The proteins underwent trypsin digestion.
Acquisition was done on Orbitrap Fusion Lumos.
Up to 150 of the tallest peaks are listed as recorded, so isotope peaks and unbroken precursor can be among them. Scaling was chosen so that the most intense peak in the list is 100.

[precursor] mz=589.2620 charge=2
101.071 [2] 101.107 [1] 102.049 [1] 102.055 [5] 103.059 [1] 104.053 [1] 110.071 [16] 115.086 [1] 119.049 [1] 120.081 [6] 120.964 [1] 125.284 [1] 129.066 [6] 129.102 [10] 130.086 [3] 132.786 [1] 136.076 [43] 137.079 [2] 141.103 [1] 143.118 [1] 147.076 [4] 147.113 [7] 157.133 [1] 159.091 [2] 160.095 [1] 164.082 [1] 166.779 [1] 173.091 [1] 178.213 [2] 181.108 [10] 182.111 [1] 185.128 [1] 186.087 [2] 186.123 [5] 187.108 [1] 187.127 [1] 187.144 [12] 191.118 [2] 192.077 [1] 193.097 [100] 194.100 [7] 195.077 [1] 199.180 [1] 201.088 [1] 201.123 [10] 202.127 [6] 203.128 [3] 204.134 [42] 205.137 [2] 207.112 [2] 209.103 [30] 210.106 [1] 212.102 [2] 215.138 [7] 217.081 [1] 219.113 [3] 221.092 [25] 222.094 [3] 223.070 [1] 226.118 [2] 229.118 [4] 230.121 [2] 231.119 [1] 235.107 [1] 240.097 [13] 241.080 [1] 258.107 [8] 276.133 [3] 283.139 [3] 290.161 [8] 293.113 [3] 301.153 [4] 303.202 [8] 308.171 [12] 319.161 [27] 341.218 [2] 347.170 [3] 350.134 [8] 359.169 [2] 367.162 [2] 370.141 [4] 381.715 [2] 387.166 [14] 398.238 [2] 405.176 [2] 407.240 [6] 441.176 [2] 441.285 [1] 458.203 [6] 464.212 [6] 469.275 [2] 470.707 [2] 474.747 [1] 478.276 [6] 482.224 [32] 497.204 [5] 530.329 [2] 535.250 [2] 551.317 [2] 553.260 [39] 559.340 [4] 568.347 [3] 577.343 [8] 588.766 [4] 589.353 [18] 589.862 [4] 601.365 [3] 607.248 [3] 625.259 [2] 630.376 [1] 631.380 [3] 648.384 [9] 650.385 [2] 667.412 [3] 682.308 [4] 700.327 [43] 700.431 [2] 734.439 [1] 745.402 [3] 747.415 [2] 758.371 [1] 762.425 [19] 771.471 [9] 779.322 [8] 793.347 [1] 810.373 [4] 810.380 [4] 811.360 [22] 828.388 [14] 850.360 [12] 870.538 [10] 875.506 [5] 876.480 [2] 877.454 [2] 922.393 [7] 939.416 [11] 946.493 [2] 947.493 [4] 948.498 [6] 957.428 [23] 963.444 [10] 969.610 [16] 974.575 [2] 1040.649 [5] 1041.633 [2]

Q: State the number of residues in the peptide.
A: Peptide length = 10 residues.

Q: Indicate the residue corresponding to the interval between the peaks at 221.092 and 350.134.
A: The spacing of 129.042 matches glutamate (E), whose residue mass is 129.043.

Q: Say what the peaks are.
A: {"147.113": "y1", "204.134": "y2", "319.161": "y3", "482.224": "y4", "553.260": "y5", "700.327": "y6", "828.388": "y7", "957.428": "y8", "221.092": "b2", "350.134": "b3", "625.259": "b5", "129.102": "y1-18", "130.086": "y1-17", "186.123": "y2-18", "187.108": "y2-17", "301.153": "y3-18", "464.212": "y4-18", "535.250": "y5-18", "810.380": "y7-18", "811.360": "y7-17", "939.416": "y8-18", "470.707": "y8-17(2+)", "607.248": "b5-18", "193.097": "a2", "191.118": "FA-28 internal", "207.112": "AY-28 internal", "219.113": "FA internal", "235.107": "AY internal", "240.097": "EQ-18 internal", "258.107": "EQ internal", "276.133": "QF internal", "293.113": "YE internal", "347.170": "QFA internal", "387.166": "EQF-18 internal", "405.176": "EQF internal", "497.204": "FAYD internal", "101.071": "imm Q", "101.107": "imm K", "102.055": "imm E", "120.081": "imm F", "136.076": "imm Y", "103.059": "imm E M+1", "137.079": "imm Y M+1", "187.127": "y2-18 M+1", "194.100": "a2 M+1", "205.137": "y2 M+1", "222.094": "b2 M+1"}

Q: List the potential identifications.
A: {"GYEQFAYDGK": 0.99}

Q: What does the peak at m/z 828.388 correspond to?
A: The ion y7 gives the peak at m/z 828.388; it corresponds to the last 7 residues (QFAYDGK), charge 1+.